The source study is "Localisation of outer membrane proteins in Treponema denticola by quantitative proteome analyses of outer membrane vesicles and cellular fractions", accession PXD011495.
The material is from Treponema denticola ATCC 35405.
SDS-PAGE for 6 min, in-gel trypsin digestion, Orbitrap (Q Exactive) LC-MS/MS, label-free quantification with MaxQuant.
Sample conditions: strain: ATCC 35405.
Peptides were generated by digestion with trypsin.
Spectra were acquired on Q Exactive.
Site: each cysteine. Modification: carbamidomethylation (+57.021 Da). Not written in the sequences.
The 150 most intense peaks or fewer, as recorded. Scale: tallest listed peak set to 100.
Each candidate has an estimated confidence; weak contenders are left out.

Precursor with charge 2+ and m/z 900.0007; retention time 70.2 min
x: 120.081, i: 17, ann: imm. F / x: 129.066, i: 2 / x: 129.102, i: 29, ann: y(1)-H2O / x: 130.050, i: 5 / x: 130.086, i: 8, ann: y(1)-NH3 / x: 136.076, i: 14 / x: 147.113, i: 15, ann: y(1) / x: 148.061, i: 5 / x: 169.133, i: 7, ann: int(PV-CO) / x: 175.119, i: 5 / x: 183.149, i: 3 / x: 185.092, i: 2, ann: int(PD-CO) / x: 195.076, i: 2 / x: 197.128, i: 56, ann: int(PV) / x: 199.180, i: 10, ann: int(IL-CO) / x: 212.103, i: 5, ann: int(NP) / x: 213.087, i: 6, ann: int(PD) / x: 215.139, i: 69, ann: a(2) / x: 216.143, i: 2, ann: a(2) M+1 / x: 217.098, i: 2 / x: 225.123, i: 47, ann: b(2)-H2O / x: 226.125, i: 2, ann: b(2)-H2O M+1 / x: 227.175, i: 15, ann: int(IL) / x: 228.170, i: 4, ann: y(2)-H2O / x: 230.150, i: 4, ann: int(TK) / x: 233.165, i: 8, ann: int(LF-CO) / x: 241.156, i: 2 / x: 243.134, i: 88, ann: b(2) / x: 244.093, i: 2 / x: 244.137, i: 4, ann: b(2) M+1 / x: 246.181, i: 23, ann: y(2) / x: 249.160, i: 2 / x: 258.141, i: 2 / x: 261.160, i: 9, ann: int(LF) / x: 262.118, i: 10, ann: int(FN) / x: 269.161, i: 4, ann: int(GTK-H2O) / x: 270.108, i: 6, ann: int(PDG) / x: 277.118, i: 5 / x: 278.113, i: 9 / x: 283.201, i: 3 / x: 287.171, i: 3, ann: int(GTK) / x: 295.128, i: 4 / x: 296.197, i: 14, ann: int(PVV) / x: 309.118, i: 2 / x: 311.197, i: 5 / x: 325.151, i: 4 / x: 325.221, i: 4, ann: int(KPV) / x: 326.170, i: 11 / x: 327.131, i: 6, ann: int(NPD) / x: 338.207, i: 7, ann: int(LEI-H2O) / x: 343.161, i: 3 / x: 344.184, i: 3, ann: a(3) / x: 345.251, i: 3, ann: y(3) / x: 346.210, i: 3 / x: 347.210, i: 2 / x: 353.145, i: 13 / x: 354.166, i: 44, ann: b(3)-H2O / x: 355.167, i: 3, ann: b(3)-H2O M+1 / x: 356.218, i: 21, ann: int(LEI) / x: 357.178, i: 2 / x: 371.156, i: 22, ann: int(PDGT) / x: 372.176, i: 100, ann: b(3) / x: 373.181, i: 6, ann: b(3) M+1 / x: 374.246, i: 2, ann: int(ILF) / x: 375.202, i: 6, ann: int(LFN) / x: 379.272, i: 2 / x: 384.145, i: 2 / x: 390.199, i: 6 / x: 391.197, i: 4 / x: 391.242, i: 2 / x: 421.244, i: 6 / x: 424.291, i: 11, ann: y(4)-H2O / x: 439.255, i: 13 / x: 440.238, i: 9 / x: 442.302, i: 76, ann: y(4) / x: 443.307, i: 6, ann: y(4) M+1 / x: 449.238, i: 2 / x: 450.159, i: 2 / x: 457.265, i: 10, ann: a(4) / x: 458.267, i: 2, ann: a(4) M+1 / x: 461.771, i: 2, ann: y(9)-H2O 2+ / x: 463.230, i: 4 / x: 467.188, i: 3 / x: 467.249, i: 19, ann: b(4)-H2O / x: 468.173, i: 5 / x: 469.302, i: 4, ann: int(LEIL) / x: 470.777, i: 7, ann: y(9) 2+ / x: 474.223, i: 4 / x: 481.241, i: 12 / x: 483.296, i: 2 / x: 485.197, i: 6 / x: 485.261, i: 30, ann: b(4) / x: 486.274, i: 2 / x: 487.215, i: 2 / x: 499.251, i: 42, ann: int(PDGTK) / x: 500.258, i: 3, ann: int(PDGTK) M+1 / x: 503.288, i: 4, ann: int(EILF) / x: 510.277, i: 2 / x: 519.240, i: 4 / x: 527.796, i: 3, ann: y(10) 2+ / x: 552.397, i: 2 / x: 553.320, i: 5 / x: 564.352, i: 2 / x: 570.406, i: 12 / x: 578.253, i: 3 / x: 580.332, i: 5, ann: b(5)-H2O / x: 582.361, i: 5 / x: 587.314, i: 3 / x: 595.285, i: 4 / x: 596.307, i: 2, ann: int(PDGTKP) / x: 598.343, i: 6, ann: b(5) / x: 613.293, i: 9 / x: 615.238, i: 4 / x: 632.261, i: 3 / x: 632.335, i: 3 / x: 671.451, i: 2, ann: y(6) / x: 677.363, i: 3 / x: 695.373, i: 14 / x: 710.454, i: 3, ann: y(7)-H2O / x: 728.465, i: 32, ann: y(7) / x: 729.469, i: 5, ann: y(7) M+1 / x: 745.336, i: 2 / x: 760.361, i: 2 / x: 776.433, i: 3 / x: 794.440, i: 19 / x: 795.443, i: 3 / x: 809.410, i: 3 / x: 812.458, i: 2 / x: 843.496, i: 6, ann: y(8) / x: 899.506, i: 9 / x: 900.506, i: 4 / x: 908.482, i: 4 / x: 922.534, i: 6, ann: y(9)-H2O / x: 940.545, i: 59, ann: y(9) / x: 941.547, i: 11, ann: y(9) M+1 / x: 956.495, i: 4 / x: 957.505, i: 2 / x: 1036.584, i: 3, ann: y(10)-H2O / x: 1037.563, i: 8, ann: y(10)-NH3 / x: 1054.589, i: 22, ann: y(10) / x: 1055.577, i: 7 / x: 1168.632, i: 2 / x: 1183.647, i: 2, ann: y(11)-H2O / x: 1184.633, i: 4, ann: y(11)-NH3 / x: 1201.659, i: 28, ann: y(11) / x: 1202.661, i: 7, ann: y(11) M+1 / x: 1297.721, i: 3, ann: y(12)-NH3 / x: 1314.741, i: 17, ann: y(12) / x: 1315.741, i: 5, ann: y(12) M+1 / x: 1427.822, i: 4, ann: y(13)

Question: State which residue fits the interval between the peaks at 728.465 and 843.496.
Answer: Taking the difference yields 115.031, in agreement with aspartate (D), residue mass 115.027.

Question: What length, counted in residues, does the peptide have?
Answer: 16 residues in total.

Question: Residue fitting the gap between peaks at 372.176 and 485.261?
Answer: gap=113.085; residue=leucine or isoleucine (L/I); residue mass=113.084

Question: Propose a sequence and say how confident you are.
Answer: ELEILFNPDGTKPVVK - high

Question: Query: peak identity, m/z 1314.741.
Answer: m/z 1314.741, ion y(12), the last 12 residues (LFNPDGTKPVVK), charge 1+.

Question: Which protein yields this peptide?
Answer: Uncharacterized protein (TDE_2708, Q73J68), residues 692 to 707.